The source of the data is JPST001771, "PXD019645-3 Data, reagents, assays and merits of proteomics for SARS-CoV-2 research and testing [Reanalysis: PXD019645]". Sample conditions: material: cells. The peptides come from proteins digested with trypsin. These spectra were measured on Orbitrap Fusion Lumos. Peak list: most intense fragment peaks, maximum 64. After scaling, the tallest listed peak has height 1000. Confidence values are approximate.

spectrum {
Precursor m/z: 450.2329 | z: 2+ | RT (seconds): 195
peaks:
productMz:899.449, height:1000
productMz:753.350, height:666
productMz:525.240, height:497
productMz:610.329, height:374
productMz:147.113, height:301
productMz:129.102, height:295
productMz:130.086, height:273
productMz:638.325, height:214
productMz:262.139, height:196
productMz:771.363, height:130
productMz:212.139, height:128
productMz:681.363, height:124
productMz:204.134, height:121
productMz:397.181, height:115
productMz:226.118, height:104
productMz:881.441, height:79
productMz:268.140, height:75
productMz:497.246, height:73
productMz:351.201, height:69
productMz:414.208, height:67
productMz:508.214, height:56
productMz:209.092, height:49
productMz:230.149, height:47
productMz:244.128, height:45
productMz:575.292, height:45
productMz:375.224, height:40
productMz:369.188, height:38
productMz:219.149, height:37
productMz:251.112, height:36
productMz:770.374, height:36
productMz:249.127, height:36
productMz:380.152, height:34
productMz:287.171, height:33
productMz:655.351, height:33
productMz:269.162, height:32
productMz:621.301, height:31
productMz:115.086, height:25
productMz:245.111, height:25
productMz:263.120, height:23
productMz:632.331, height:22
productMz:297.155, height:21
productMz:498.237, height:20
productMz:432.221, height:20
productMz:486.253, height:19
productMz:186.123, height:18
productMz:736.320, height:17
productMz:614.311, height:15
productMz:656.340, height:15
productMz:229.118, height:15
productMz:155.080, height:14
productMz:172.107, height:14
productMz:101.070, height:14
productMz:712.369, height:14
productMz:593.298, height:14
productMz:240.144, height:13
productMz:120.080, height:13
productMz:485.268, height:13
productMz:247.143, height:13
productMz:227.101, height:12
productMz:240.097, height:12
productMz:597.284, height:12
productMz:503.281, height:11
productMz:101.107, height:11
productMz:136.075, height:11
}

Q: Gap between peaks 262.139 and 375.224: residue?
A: Delta = 113.085; match: leucine or isoleucine (L/I) (residue mass 113.084).

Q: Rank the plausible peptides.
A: (-17.03)-QREQLDK - very strong

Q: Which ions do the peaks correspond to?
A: [(147.113, "y1+"), (262.139, "y2+"), (375.224, "y3+"), (503.281, "y4+"), (268.140, "b2+"), (397.181, "b3+"), (525.240, "b4+"), (638.325, "b5+"), (753.350, "b6+"), (129.102, "y1-H2O+"), (130.086, "y1-NH3+"), (244.128, "y2-H2O+"), (245.111, "y2-NH3+"), (485.268, "y4-H2O+"), (486.253, "y4-NH3+"), (614.311, "y5-H2O+"), (251.112, "b2-NH3+"), (380.152, "b3-NH3+"), (508.214, "b4-NH3+"), (621.301, "b5-NH3+"), (736.320, "b6-NH3+"), (240.144, "a2+"), (369.188, "a3+"), (497.246, "a4+"), (610.329, "a5+"), (229.118, "int(LD)"), (414.208, "int(REQ)"), (101.070, "imm(Q)"), (101.107, "imm(K)")]

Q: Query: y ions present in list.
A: y1, y2, y3 and y4.

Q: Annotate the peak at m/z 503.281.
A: The ion y4+ accounts for m/z 503.281: the last 4 residues (QLDK), charge 1+.